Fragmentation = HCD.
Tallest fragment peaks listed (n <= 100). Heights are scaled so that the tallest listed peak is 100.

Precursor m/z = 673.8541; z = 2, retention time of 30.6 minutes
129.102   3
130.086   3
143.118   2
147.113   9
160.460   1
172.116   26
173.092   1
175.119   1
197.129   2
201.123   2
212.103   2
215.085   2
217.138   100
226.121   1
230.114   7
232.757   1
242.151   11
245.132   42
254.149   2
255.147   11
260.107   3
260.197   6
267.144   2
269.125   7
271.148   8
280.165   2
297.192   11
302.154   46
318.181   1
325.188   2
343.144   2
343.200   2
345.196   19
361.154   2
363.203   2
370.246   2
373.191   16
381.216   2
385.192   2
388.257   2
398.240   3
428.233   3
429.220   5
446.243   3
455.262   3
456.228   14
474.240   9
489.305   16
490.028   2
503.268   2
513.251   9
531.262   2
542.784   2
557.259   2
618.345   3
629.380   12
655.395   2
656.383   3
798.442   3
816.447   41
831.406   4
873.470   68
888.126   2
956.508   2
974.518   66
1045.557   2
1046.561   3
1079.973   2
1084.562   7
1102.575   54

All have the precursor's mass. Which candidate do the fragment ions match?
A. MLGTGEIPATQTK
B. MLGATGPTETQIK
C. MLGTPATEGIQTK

Option B. b and y ions that find a matching peak: 5 for A, 15 for B and 6 for C.

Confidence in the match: 0.99
What each peak is: 147.113 y1, 260.197 y2, 388.257 y3, 489.305 y4, 618.345 y5, 816.447 y7, 873.470 y8, 974.518 y9, 1045.557 y10, 1102.575 y11, 245.132 b2, 302.154 b3, 373.191 b4, 474.240 b5, 531.262 b6, 129.102 y1-18, 130.086 y1-17, 370.246 y3-18, 798.442 y7-18, 428.233 y8-18(2+), 956.508 y9-18, 1084.562 y11-18, 542.784 y11-18(2+), 456.228 b5-18, 513.251 b6-18, 217.138 a2, 345.196 a4, 446.243 a5, 503.268 a6, 173.092 AT internal, 212.103 TQ-18 internal, 230.114 TQ internal, 242.151 QI internal, 325.188 TQI-18 internal, 343.200 TQI internal, 557.259 PTETQ internal, 1046.561 y10 13C